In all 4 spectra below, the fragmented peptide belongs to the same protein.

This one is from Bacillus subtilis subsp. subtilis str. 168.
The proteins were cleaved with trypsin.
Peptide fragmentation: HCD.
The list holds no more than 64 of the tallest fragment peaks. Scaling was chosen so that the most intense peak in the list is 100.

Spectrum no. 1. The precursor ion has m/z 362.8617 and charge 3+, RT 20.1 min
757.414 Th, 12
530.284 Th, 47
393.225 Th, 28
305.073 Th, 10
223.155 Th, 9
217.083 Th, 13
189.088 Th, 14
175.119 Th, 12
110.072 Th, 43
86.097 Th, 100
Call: LSENIHFAR 99%
Annotation: imm. L/I 86.097, y4 530.284, imm. H 110.072, y3 393.225, int SE-CO 189.088, int SE 217.083, y6 757.414, y1 175.119

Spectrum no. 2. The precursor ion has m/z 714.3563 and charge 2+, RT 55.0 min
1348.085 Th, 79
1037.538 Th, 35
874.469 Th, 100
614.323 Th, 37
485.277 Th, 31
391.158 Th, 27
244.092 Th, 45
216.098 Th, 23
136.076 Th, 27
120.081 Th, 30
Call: NEFYFIEVNPR 99%
Annotation: y7 874.469, b2 244.092, y5 614.323, y8 1037.538, y4 485.277, imm. F 120.081, imm. Y 136.076, b3 391.158, a2 216.098

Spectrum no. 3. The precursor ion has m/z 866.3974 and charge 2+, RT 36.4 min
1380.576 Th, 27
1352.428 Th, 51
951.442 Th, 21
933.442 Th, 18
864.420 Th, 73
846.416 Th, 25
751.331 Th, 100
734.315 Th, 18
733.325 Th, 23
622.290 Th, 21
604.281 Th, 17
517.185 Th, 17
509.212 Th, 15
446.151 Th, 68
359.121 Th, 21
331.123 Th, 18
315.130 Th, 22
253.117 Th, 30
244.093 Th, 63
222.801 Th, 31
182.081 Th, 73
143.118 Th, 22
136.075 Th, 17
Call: EQHNLEISDQDAVAY 99%
Annotation: b6 751.331, y1 182.081, b7 864.420, int SDQD 446.151, int DQ 244.093, y2 253.117, b12 1380.576, b7-H2O 846.416, b6-H2O 733.325, int QDA 315.130, b8 951.442, int DQD 359.121, b5 622.290, b6-NH3 734.315, int SDQ 331.123, b8-H2O 933.442, imm. Y 136.075, b5-H2O 604.281, b4 509.212

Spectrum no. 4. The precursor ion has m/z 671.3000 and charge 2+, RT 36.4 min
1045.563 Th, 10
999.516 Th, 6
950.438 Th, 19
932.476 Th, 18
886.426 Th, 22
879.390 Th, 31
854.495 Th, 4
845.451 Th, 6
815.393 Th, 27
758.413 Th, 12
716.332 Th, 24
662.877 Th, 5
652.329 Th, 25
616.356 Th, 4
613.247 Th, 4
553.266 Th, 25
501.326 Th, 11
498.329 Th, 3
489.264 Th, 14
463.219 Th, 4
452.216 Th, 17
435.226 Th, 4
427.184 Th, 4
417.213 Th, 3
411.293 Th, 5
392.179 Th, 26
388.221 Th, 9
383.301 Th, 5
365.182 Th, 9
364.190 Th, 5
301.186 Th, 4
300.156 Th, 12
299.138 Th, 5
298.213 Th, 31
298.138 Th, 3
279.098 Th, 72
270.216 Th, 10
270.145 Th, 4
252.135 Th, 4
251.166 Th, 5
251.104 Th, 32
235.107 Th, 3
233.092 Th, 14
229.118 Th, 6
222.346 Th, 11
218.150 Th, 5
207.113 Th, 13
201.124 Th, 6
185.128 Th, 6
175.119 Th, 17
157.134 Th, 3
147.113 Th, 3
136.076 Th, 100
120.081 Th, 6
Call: YDLAYYTSM[Oxidation]AK 90%
Annotation: imm. Y 136.076, b2 279.098, a2 251.104, y7 879.390, y7-CH4SO 815.393, b3 392.179, y6-CH4SO 652.329, y5 553.266, y6 716.332, y8-CH4SO 886.426, y8 950.438, y4 452.216, y5-CH4SO 489.264, int AY-CO 207.113, int DLA 300.156, y4-CH4SO 388.221, y3 365.182, int DL 229.118, int LA 185.128, y2-NH3 201.124, y9-CH4SO 999.516, y2 218.150, a3 364.190, y3-CH4SO 301.186, b4 463.219, a4 435.226, int AY 235.107, int LA-CO 157.134, y1 147.113

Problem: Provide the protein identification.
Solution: Pyruvate carboxylase (pyc, Q9KWU4).

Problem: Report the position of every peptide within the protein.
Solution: LSENIHFAR (90-98), NEFYFIEVNPR (286-296), YDLAYYTSMAK (689-699), EQHNLEISDQDAVAY (964-978).

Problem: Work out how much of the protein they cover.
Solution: 4%, that is 46 of 1148 residues.